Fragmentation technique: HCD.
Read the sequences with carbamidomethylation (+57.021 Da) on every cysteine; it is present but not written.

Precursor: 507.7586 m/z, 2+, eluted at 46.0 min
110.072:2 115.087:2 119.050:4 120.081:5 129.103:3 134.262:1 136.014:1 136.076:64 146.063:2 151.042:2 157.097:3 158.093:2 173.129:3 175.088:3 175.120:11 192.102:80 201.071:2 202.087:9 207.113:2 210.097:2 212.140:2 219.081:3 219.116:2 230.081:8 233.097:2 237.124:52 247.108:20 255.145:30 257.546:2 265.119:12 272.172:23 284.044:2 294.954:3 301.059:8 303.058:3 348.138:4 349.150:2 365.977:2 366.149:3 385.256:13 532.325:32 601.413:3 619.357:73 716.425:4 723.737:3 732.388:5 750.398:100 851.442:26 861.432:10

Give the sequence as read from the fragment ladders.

Precursor m/z 507.7586, charge 2+, neutral mass 1013.503 Da.

y ladder (C-terminus first), start = water + proton (19.018):
y1 175.120: +156.102 = R
y2 272.172: +97.052 = P
y3 385.256: +113.084 = L/I
y4 532.325: +147.069 = F
y5 619.357: +87.032 = S
y6 750.398: +131.041 = M
y7 851.442: +101.044 = T
Step from the last y ion to MH+: 163.07 = Y

Result: YTMSFLPR, 1013.500 Da (calculated). Caveat: nothing in these steps tells L from I.

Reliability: confident
Fragment matches:
* 175.120 = y1
* 272.172 = y2
* 385.256 = y3
* 532.325 = y4
* 619.357 = y5
* 750.398 = y6
* 851.442 = y7
* 265.119 = b2
* 158.093 = y1-NH3
* 255.145 = y2-NH3
* 732.388 = y6-H2O
* 247.108 = b2-H2O
* 237.124 = a2
* 201.071 = int. MS-H2O
* 219.081 = int. MS
* 233.097 = int. TM
* 348.138 = int. MSF-H2O
* 366.149 = int. MSF
* 120.081 = imm F
* 136.076 = imm Y